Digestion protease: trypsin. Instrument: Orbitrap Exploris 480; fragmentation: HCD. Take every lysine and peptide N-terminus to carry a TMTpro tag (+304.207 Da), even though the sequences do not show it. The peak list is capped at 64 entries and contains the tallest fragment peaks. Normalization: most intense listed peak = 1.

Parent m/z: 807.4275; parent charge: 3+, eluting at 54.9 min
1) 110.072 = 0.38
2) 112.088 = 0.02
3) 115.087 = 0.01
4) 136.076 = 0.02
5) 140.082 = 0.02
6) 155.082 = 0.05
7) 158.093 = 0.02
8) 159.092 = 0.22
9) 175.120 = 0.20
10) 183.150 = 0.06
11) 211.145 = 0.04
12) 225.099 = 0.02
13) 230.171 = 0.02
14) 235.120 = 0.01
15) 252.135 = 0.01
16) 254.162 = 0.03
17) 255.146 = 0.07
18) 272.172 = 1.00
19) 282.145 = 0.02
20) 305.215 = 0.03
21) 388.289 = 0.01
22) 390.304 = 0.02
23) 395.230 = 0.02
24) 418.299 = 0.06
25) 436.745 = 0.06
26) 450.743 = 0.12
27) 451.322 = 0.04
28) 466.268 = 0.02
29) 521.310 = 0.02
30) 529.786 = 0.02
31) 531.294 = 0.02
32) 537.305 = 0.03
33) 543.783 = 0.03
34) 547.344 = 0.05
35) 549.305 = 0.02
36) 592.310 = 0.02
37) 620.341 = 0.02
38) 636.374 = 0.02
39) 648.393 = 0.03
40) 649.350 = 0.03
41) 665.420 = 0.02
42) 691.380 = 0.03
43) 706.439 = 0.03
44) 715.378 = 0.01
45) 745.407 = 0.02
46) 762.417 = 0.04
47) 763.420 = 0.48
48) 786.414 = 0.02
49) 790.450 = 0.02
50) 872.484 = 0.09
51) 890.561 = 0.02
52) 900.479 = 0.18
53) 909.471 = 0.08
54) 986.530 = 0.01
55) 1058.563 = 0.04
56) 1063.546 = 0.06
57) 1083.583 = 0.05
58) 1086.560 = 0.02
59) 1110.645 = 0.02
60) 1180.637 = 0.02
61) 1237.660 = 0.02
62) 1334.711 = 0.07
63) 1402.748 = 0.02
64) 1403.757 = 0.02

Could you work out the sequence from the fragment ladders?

The precursor ion (m/z 807.4275, charge 3+) has a neutral mass of 2419.261 Da.

y fragments, read from the C-terminus, starting with one water and one proton (19.018):
y1 175.120: +156.102 = R
y2 272.172: +97.052 = P
y? 715.378: +443.206 = an unresolved gap
y? 786.414: +71.036 = A
y? 986.530: +200.116 = a gap that could be L/I + S, or T + V
y? 1083.583: +97.053 = P
y? 1180.637: +97.054 = P
y? 1237.660: +57.023 = G
y? 1334.711: +97.051 = P
MH+ - last y ion: 1085.56 = an unresolved gap

Series: b; read from: N-terminus; start: a proton (1.007):
b1 418.299: +417.292 = L/I with the terminal +304.21
b2 547.344: +129.045 = E
b3 648.393: +101.049 = T
b4 763.420: +115.027 = D
b5 900.479: +137.059 = H
b6 1086.560: +186.081 = W

These singly charged ions give only part of the sequence: LETDHWPGPP<200.116>A<443.206>PR. L = Leu or Ile.

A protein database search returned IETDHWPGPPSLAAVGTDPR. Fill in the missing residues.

200.116: SL, 200.116 by calculation
443.206: AVGTD, 443.202 by calculation
Peptide mass: 2419.246 Da (calculated).

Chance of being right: 0.99
Matched peaks: 175.120 [y(1)]; 272.172 [y(2)]; 715.378 [y(7)]; 786.414 [y(8)]; 986.530 [y(10)]; 1083.583 [y(11)]; 1180.637 [y(12)]; 1237.660 [y(13)]; 1334.711 [y(14)]; 418.299 [b(1)]; 547.344 [b(2)]; 648.393 [b(3)]; 763.420 [b(4)]; 900.479 [b(5)]; 450.743 [b(5)++]; 1086.560 [b(6)]; 543.783 [b(6)++]; 592.310 [b(7)++]; 158.093 [y(1)-NH3]; 254.162 [y(2)-H2O]; 255.146 [y(2)-NH3]; 745.407 [b(4)-H2O]; 390.304 [a(1)]; 872.484 [a(5)]; 1058.563 [a(6)]; 155.082 [internal PG]; 252.135 [internal PGP]; 282.145 [internal PPS]; 395.230 [internal PPSL]; 466.268 [internal PPSLA]; 537.305 [internal PPSLAA]; 549.305 [internal PGPPSL]; 110.072 [imm(H)]; 112.088 [imm(R-NH3)]; 159.092 [imm(W)]; 305.215 [intact tag]